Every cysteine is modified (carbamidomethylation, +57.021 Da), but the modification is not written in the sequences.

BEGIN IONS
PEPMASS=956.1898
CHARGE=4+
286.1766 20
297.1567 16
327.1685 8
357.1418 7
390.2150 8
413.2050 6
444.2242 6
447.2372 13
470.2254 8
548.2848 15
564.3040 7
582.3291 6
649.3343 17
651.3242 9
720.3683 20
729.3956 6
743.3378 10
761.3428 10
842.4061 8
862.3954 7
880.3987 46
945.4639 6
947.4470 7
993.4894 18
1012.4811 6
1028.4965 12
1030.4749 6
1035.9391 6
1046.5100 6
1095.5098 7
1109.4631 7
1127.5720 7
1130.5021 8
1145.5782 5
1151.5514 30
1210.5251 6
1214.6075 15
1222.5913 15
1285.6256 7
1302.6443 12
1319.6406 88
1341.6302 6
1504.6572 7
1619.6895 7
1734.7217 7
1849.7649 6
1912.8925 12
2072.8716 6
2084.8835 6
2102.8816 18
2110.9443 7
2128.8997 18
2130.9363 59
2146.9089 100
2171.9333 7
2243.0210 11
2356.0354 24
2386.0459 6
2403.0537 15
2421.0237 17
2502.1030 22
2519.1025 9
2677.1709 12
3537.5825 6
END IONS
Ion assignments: 390.2150: y3 +WGK, 447.2372: y4 +G, 548.2848: y5 +T, 649.3343: y6 +T, 720.3683: y7 +A, 880.3987: y8 +C, 993.4894: y9 +L, 1151.5514: y11 +GT, 1222.5913: y12 +A, 1319.6406: y13 +P, 1619.6895: y15 +D[Cation:Ca]F, 1734.7217: y16 +D, 1849.7649: y17 +D, 2146.9089: y20 +PTV, 1130.5021: y21++ +L, 1210.5251: y22++ +C, 2519.1025: y23 +V, 2677.1709: y25 +SA, 286.1766: b3 +LAT, 582.3291: b6 +PAQ, 729.3956: b7 +F, 945.4639: b9 +SE, 1046.5100: b10 +T, 1145.5782: b11 +V, 2356.0354: b22, 862.3954: y8-H2O, 651.3242: y13-H2O++, 2128.8997: y20-H2O, 2502.1030: y23-NH3, 1028.4965: b10-H2O, 1127.5720: b11-H2O, 1214.6075: b12-H2O, 297.1567: internal PAQ, 327.1685: internal PAGT, 413.2050: internal PTVD, 444.2242: internal PAQF
Match: LATPAQFSETVSAVCLPTVDDDFPAGTLCATTGWGK and a calcium ion in place of two protons (+37.947 Da), position not fixed by the fragments
Conf.: 90%
Alternative assignments: n/a
Measured neutral mass: 3820.730 Da

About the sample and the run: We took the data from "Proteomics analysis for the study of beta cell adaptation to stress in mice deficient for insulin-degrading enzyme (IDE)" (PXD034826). The sample under study is from Mus musculus. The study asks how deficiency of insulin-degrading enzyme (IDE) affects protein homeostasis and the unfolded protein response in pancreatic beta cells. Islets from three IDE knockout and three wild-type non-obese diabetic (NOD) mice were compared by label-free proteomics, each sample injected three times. Experimental condition: strain: NOD; material: pancreatic islets. Proteins were cut into peptides with trypsin. The experiment used timsTOF as its mass spectrometer. Peaks come from MaxQuant's processed lists, in which most multiply charged fragments are given as 1+.